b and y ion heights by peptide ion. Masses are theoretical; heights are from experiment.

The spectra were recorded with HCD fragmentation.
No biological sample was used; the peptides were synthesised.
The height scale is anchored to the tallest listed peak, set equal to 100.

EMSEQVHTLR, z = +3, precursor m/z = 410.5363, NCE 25
175.1190 5 y1
261.0904 1 b2
263.6584 7 y4^2
288.2030 4 y2
313.1927 6 y5^2
377.2219 13 y6^2
389.2507 15 y3
441.7432 13 y7^2
485.2592 100 y8^2
526.3096 28 y4
550.7795 4 y9^2
625.3780 14 y5
753.4366 10 y6
882.4792 1 y7
969.5112 1 y8

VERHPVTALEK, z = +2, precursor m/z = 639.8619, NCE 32
147.1128 51 y1
276.1554 44 y2
359.7034 13 b6^2
385.2194 27 b3
389.2395 22 y3
410.2272 26 b7^2
445.7458 100 b8^2
460.2766 15 y4
502.2878 36 b9^2
522.2783 37 b4
525.8063 21 y9^2
561.3243 21 y5
566.8091 52 b10^2
718.3995 28 b6
757.4454 23 y7
819.4471 8 b7
890.4843 32 b8
894.5043 6 y8
1003.5684 41 b9
1132.6110 41 b10

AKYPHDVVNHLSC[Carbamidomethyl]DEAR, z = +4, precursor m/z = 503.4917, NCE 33
175.1190 12 y1
200.1394 15 b2
246.1561 19 y2
299.1608 9 b5^2
325.6318 2 y5^2
356.6743 11 b6^2
363.2027 6 b3
369.1478 2 y6^2
375.1987 14 y3
387.8648 10 b10^3
406.2085 4 b7^2
425.5595 2 b11^3
425.6898 3 y7^2
454.5702 2 b12^3
455.7427 2 b8^2
460.2554 2 b4
490.2256 9 y4
494.2193 11 y8^2
512.7642 10 b9^2
517.9038 40 y13^3
550.2547 27 y14^3
551.2407 10 y9^2
581.2936 13 b10^2
597.3143 1 b5
600.7750 11 y10^2
604.6092 16 y15^3
647.3075 7 y16^3
650.2562 19 y5
681.3517 1 b12^2
707.8226 24 y12^2
712.3413 3 b6
737.2883 100 y6
776.3521 13 y13^2
811.4097 1 b7
824.8785 13 y14^2
850.3723 25 y7
906.4101 1 y15^2
910.4781 3 b8
987.4313 3 y8
1024.5210 6 b9
1101.4742 4 y9
1200.5426 2 y10

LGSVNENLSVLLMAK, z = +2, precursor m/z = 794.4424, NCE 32
147.1128 40 y1
171.1128 32 b2
218.1499 55 y2
258.1448 76 b3
349.1904 67 y3
462.2745 50 y4
575.3585 54 y5
600.2988 7 b6
674.4269 17 y6
761.4590 78 y7
874.5430 40 y8
988.5859 72 y9
1013.5262 10 b10
1117.6285 53 y10
1126.6102 5 b11
1231.6715 100 y11
1239.6943 5 b12
1330.7399 9 y12
1417.7720 4 y13
1474.7933 7 y14

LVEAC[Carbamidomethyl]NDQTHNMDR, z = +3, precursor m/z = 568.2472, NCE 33
175.1190 40 y1
213.1598 69 b2
290.1459 12 y2
336.6477 4 y5^2
342.2024 12 b3
387.1716 3 y6^2
421.1864 18 y3
451.2009 6 y7^2
508.7144 12 y8^2
535.2293 49 y4
565.7358 29 y9^2
645.7512 78 y10^2
672.2882 57 y5
681.2697 80 y11^2
745.7910 100 y12^2
773.3359 38 y6
795.3252 22 y13^2
901.3945 28 y7
1016.4214 22 y8
1130.4644 27 y9
1290.4950 7 y10

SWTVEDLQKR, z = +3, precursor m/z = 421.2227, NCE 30
175.1190 17 y1
272.6819 6 y4^2
274.1186 24 b2
303.2139 7 y2
330.1954 4 y5^2
375.1663 1 b3
394.7167 19 y6^2
431.2725 13 y3
444.2509 26 y7^2
494.7747 43 y8^2
544.3566 23 y4
587.8144 1 y9^2
659.3835 31 y5
788.4261 100 y6
887.4945 7 y7
988.5422 1 y8

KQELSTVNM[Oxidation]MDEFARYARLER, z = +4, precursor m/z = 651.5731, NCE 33
175.1190 100 y1
257.1608 12 b2
304.1616 3 y2
386.2034 7 b3
394.5561 2 y9^3
404.2272 3 y6^2
437.5703 16 y10^3
475.9126 3 y11^3
499.2875 4 b4
517.7963 2 y8^2
586.3195 3 b5
591.3306 7 y9^2
606.6189 4 y14^3
655.8518 26 y10^2
687.3672 7 b6
702.3350 7 y17^3
713.3653 12 y11^2
740.0296 4 y18^3
767.3769 5 b19^3
783.0438 3 y19^3
786.4356 4 b7
909.4247 6 y14^2

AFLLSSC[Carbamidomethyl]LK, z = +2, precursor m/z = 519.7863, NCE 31
147.1128 41 y1
219.1128 94 b2
260.1969 9 y2
332.1969 36 b3
420.2275 10 y3
484.2677 11 y8^2
507.2596 24 y4
594.2916 100 y5
707.3756 98 y6
820.4597 81 y7

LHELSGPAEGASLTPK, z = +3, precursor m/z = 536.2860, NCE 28
147.1128 8 y1
244.1656 40 y2
251.1503 9 b2
308.6869 2 y6^2
319.1689 3 b6^2
337.1976 1 y7^2
345.2133 23 y3
367.6952 34 b7^2
380.1928 9 b3
401.7189 3 y8^2
403.2138 18 b8^2
458.2973 8 y4
467.7351 15 b9^2
485.7638 17 y10^2
493.2769 7 b4
496.2458 14 b10^2
514.2745 5 y11^2
531.7643 11 b11^2
545.3293 35 y5
575.2804 3 b12^2
580.3090 9 b5
614.3326 1 y13^2
616.3665 19 y6
637.3304 93 b6
673.3879 100 y7
682.3463 4 b14^2
734.3832 3 b7
802.4305 38 y8
805.4203 40 b8
873.4677 17 y9
934.4629 5 b9
991.4843 3 b10

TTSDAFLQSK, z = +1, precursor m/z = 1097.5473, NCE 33
234.1448 31 y2
362.2034 61 y3
475.2875 100 y4
476.1987 33 b5
622.3559 43 y5
623.2672 48 b6
693.3930 47 y6

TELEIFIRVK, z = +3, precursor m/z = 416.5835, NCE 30
147.1128 68 y1
231.0975 45 b2
331.7210 10 y5^2
388.2631 29 y6^2
402.2823 25 y3
452.7844 10 y7^2
509.3264 31 y8^2
515.3664 52 y4
662.4348 100 y5
775.5189 84 y6
904.5615 33 y7

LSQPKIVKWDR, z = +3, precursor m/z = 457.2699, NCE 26
175.1190 7 y1
201.1234 10 b2
238.6162 1 y3^2
290.1459 1 y2
302.6637 3 y4^2
329.1819 1 b3
352.1979 2 y5^2
408.7400 2 y6^2
472.7874 3 y7^2
476.2252 15 y3
521.3138 73 y8^2
554.3297 2 b5
585.3431 16 y9^2
598.3453 2 b10^2
604.3202 9 y4
628.8591 100 y10^2
667.4138 3 b6
703.3886 5 y5
766.4822 3 b7
816.4727 6 y6
944.5676 2 y7
1041.6204 6 y8

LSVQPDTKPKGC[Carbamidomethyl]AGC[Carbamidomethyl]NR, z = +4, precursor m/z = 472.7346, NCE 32
175.1190 2 y1
201.1234 8 b2
289.1619 1 y2
416.8694 3 y11^3
428.2504 1 b4
449.1925 1 y3
455.2117 1 y12^3
461.7027 2 y8^2
487.5626 21 y13^3
506.2140 6 y4
510.2291 26 y9^2
530.2488 1 y14^3
563.2716 1 y15^3
574.2766 6 y10^2
577.2511 5 y5
592.2823 3 y16^3
624.8004 23 y11^2
682.3139 9 y12^2
730.8403 100 y13^2
737.2817 2 y6
794.3032 10 y7
794.8696 3 y14^2
922.3982 2 y8
1019.4509 23 y9

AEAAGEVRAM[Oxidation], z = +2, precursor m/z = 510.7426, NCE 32
166.0532 33 y1
201.0870 85 b2
272.1241 60 b3
492.2599 29 y4
678.3239 100 y6
749.3610 52 y7
820.3982 65 y8